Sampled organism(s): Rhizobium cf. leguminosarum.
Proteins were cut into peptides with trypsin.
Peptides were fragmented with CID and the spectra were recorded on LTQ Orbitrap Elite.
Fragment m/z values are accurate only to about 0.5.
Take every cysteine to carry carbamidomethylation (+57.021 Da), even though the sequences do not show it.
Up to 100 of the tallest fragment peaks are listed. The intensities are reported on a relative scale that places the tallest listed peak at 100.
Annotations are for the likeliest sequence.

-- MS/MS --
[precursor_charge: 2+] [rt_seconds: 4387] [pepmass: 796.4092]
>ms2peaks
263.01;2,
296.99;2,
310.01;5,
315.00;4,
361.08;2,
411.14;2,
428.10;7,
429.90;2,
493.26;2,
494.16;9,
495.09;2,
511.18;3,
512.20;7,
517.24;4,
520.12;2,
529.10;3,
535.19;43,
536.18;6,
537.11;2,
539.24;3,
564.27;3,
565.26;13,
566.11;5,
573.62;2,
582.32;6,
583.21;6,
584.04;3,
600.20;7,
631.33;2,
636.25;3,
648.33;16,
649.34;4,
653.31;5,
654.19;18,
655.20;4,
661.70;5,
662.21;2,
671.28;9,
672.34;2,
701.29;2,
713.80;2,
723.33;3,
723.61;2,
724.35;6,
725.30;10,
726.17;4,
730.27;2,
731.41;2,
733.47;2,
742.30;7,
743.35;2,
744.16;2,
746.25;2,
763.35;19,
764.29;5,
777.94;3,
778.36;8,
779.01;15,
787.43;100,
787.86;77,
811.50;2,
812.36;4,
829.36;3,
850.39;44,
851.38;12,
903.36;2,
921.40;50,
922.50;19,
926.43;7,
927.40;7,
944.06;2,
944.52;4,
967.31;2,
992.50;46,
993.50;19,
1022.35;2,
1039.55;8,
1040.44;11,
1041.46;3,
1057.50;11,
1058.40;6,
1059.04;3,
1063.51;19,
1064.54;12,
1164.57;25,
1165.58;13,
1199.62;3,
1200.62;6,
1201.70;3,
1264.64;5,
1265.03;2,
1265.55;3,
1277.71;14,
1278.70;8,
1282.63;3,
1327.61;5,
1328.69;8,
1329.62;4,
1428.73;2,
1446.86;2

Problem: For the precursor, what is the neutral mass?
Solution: The calculation (m/z − 1.00728) × 2 returns 1590.804 Da.

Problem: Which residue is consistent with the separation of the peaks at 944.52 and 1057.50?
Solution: The gap equals 112.98 and corresponds to leucine or isoleucine (L/I), which has a residue mass of 113.08.

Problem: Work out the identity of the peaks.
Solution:
310.01: y2
535.19: y5
648.33: y6
763.35: y7
850.39: y8
921.40: y9
992.50: y10
1063.51: y11
1164.57: y12
1277.71: y13
315.00: b2
428.10: b3
600.20: b5
671.28: b6
742.30: b7
829.36: b8
944.52: b9
1057.50: b10
1282.63: b13
517.24: y5-H2O
411.14: b3-NH3
511.18: b4-H2O
512.20: b4-NH3
582.32: b5-H2O
653.31: b6-H2O
654.19: b6-NH3
724.35: b7-H2O
725.30: b7-NH3
812.36: b8-NH3
926.43: b9-H2O
1039.55: b10-H2O
1040.44: b10-NH3
1264.64: b13-H2O
787.43: precursor-H2O++
536.18: y5 isotope
649.34: y6 isotope
655.20: b6-NH3 isotope
672.34: b6 isotope
726.17: b7-NH3 isotope
743.35: b7 isotope
764.29: y7 isotope
851.38: y8 isotope
922.50: y9 isotope
993.50: y10 isotope
1041.46: b10-NH3 isotope
1058.40: b10 isotope
1064.54: y11 isotope
1165.58: y12 isotope
1278.70: y13 isotope

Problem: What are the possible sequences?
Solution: QWLTAAASDLPGAYK, 0.99

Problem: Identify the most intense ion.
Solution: At m/z 787.43 the ion is precursor-H2O++, which denotes the whole peptide after loss of water.

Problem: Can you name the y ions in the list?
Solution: y2, y5, y6, y7, y8, y9, y10, y11, y12 and y13.

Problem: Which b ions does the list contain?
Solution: b2, b3, b5, b6, b7, b8, b9, b10 and b13.

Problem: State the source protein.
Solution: Cytochrome c oxidase subunit 2 (A4A59_33345, A0A154IAR1, Rhizobium leguminosarum), residues 261 to 275; it is shared, with other genes numbering 8.